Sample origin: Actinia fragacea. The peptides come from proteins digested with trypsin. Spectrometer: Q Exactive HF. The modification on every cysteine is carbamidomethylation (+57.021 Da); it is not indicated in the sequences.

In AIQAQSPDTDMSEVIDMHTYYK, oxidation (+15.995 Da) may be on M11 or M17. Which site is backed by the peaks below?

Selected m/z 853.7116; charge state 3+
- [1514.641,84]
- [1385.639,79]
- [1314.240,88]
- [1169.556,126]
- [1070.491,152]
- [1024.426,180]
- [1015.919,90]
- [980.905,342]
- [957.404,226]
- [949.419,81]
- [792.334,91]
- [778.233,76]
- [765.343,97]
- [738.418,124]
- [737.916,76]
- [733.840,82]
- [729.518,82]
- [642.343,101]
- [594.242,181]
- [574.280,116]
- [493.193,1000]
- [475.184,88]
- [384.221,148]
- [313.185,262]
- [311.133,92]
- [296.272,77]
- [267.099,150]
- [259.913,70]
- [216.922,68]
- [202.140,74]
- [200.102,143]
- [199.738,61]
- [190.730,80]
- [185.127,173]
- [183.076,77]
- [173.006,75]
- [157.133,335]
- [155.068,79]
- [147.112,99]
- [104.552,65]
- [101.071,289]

Assigned site M11: AIQAQSPDTDM(+15.99)SEVIDMHTYYK. What is seen for y7 at 957.404, y8 at 1070.491 and y9 at 1169.556 fits M11 and does not fit M17.

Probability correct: 0.90
Fragment ions: {"147.112": "y1", "574.280": "y4", "957.404": "y7", "1070.491": "y8", "1169.556": "y9", "1385.639": "y11", "980.905": "y16 2+", "1024.426": "y17 2+", "792.334": "y20 3+", "185.127": "b2", "313.185": "b3", "384.221": "b4", "1514.641": "y12-H2O", "1015.919": "y17-NH3 2+", "157.133": "a2", "200.102": "QA internal", "101.071": "imm(Q)"}